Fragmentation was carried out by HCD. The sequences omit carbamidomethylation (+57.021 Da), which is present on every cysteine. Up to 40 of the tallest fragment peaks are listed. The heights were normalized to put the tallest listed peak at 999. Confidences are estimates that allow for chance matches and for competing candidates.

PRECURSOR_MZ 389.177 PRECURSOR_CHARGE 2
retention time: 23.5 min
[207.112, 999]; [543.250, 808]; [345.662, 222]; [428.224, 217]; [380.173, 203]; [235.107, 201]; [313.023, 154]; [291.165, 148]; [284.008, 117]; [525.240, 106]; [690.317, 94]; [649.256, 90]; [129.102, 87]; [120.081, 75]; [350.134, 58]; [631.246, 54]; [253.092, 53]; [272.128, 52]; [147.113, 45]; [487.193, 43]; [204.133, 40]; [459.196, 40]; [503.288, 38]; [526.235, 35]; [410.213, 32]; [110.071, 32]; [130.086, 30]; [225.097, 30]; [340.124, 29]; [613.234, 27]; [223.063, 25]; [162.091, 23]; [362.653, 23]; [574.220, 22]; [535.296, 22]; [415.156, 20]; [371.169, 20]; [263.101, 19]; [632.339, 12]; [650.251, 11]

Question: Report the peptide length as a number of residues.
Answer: The peptide is 7 residues long.

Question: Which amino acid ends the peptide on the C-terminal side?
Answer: K, that is, lysine.

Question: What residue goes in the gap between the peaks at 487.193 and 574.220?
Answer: Here the gap is 87.027, a match for serine (S) with its residue mass of 87.032.

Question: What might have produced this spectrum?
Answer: SFDHSGK - 99%

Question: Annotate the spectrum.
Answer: H immonium at 110.071, F immonium at 120.081, y1-H2O at 129.102, y1-NH3 at 130.086, y1 at 147.113, y2 at 204.133, a2 at 207.112, HS internal at 225.097, b2 at 235.107, DH internal at 253.092, FD internal at 263.101, y5++ at 272.128, y3 at 291.165, DHS internal at 340.124, y6++ at 345.662, b3 at 350.134, precursor-H2O++ at 380.173, y4-H2O at 410.213, y4 at 428.224, a4 at 459.196, b4 at 487.193, y5-H2O at 525.240, y5 at 543.250, b5 at 574.220, b6-H2O at 613.234, b6 at 631.246, y6 at 690.317

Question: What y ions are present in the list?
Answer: y1, y2, y3, y4, y5 and y6.

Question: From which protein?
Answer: Platelet-activating factor acetylhydrolase IB subunit beta (PAFAH1B1, P43034), residues 157 to 163 (shared; other genes: 1).